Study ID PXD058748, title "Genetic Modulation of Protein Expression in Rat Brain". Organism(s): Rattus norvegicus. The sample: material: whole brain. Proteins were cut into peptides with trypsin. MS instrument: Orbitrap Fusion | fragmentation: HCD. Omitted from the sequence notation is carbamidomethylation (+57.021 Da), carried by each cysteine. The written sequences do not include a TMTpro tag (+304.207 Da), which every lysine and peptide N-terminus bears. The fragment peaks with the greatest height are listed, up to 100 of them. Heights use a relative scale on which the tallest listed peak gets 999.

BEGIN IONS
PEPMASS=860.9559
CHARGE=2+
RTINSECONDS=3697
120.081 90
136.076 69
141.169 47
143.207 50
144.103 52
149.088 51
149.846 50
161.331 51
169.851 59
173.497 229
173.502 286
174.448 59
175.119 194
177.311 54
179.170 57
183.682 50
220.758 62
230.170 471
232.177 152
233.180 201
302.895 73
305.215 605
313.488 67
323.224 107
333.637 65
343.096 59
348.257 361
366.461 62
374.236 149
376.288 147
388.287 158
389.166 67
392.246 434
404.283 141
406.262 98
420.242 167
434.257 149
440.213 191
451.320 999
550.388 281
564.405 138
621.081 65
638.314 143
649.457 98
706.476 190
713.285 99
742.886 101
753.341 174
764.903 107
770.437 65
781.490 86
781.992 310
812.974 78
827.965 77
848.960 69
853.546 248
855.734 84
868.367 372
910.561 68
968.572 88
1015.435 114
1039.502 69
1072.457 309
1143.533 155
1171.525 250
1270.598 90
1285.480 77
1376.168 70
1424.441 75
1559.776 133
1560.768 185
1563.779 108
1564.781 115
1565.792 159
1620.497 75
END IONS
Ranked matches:
1) SMDDDFGVVK (confident)
Chemical formula: C63[13C]14H123N13[15N]4O24S | Explained intensity: 41% | Cleavages seen: 8 of 9 | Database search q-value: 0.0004 | Source protein: Dishevelled segment polarity protein 3 (Dvl3, D4ADV8) | Location: 48-57 | Protein's organism: Rattus norvegicus | Observed mass: 1719.897 Da
Fragment assignments:
120.08 → F immonium
305.22 → cleaved tag
392.25 → b1
451.32 → y1
550.39 → y2
638.31 → b3
649.46 → y3
706.48 → y4
753.34 → b4
853.55 → y5
868.37 → b5
968.57 → y6
1015.44 → b6
1072.46 → b7
1143.53 → a8
1171.53 → b8
1270.60 → b9